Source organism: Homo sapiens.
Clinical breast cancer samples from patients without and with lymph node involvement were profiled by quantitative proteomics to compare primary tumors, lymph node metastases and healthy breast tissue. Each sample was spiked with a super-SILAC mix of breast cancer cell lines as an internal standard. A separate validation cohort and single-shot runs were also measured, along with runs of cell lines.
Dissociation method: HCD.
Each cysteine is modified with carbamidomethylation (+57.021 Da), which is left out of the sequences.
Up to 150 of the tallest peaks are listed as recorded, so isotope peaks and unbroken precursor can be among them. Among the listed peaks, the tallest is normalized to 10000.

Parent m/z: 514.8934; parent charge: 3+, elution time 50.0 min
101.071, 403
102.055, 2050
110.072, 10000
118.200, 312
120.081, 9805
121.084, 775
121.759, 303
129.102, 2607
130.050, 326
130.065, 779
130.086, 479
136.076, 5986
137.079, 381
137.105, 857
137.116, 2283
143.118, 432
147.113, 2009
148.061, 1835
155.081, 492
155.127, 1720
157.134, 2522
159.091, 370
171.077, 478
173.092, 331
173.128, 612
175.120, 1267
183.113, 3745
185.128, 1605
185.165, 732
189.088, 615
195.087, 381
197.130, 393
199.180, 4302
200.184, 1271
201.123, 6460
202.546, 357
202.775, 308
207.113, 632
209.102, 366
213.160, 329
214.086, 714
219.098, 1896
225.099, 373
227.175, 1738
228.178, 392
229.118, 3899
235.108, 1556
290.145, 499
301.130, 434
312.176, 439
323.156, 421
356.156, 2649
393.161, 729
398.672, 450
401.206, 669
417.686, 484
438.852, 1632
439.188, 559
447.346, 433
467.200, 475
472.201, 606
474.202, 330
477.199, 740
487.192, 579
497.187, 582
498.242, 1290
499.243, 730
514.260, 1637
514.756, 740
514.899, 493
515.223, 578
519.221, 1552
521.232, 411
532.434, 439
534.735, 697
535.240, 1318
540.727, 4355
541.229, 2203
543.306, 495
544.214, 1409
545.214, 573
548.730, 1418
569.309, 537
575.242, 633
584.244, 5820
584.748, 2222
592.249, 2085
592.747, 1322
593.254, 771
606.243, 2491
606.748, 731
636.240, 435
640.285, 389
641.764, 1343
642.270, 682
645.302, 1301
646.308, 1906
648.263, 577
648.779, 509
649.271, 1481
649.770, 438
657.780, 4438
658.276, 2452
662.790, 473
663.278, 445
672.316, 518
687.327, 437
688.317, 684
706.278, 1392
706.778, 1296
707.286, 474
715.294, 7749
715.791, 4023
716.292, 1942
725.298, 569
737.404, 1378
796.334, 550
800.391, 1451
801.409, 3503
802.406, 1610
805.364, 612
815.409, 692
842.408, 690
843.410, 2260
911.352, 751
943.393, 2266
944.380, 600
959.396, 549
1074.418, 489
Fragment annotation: 148.06 y1+ +E; 219.10 y2+ +A; 356.16 y3+ +H; 519.22 y4+ +Y; 648.26 y5+ +E; 393.16 y6++ +H; 943.39 y8+ +GT; 472.20 y8++; 540.73 y9++ +H; 584.24 y10++ +S; 657.78 y11++ +F; 438.85 y11+++; 715.29 y12++ +N(+0.98); 477.20 y12+++; 229.12 b2+ +LN(+0.98); 662.79 b11++; 130.05 y1-H2O+; 575.24 y10-H2O++; 648.78 y11-H2O++; 201.12 a2+; 195.09 internal HG; 207.11 internal FS-CO; 209.10 internal HA; 225.10 internal SH; 235.11 internal FS; 301.13 internal YH; 487.19 internal N(+0.98)FSH; 102.06 imm. E; 110.07 imm. H; 120.08 imm. F; 136.08 imm. Y; 121.08 imm. F M+1; 137.08 imm. Y M+1; 439.19 y11+++ M+1; 541.23 y9++ M+1; 584.75 y10++ M+1; 658.28 y11++ M+1; 715.79 y12++ M+1; 716.29 y12++ M+2
Proposed peptide: LN(+0.98)FSHGTHEYHAE
Estimated probability: 0.99
Runners-up: none
Mods: deamidation on N2; Precursor mass error: +3.1 ppm; Cleavages seen: 11 of 12; Protein match: Pyruvate kinase PKM (PKM, P14618); Protein positions: 74-86; Organism: Homo sapiens; Precursor neutral mass: 1541.658 Da